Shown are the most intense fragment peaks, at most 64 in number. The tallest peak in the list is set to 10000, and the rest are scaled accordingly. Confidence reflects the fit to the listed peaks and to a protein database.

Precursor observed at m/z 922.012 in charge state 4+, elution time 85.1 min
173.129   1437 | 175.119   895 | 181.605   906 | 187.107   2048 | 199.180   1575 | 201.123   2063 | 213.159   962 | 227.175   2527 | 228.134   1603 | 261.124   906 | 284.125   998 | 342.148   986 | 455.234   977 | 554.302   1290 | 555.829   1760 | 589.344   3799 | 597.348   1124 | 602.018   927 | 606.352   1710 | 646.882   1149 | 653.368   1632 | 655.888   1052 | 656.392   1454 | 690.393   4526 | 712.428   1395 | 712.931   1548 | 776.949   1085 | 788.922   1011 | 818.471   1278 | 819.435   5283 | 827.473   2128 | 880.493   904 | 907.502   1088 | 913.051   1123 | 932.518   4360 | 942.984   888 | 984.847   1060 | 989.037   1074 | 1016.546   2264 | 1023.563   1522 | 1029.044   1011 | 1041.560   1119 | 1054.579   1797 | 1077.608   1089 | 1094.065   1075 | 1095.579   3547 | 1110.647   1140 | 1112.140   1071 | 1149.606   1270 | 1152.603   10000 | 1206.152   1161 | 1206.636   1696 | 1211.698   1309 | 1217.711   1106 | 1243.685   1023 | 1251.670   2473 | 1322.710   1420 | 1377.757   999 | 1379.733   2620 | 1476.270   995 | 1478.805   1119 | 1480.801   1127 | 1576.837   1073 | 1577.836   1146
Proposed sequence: INKKEVVEAVTVLETPPM[+15.9949]IVVGAVGYIETPFGLR
Confidence: near certain
Mods: oxidation on M18
Backbone bonds with an ion: 19 of 33
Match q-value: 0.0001
Peak identities:
  173.129 internal-VT-CO
  175.119 y1
  201.123 internal-VT
  213.159 internal-VL
  228.134 b2
  342.148 internal-PPM[+15.9949]
  455.234 internal-PPM[+15.9949]I
  554.302 internal-PPM[+15.9949]IV
  555.829 b10²⁺
  589.344 y5
  597.348 b11-H2O²⁺
  606.352 b11²⁺
  646.882 b12-H2O²⁺
  653.368 internal-PPM[+15.9949]IVV
  655.888 b12²⁺
  656.392 b12²⁺ isotope
  690.393 y6
  712.428 b6
  776.949 b14²⁺
  818.471 b15-H2O²⁺
  819.435 y7
  827.473 b15²⁺
  932.518 y8
  989.037 b18-H2O²⁺
  1016.546 y19²⁺
  1054.579 b19²⁺
  1095.579 y9
  1110.647 b10
  1152.603 y10
  1211.698 b11
  1251.670 y11
  1322.710 y12
  1379.733 y13
  1478.805 y14

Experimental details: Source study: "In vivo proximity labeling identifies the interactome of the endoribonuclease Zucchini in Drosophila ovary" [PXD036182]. The origin of the sample is Drosophila melanogaster. Recorded for this sample: material: ovary; genotype: transgenic Zucchini-TurboID; treatment: bait: Zucchini-TurboID; extract: streptavidin-enriched biotinylated peptides. Proteolysis: trypsin. Acquired on Orbitrap Eclipse with HCD.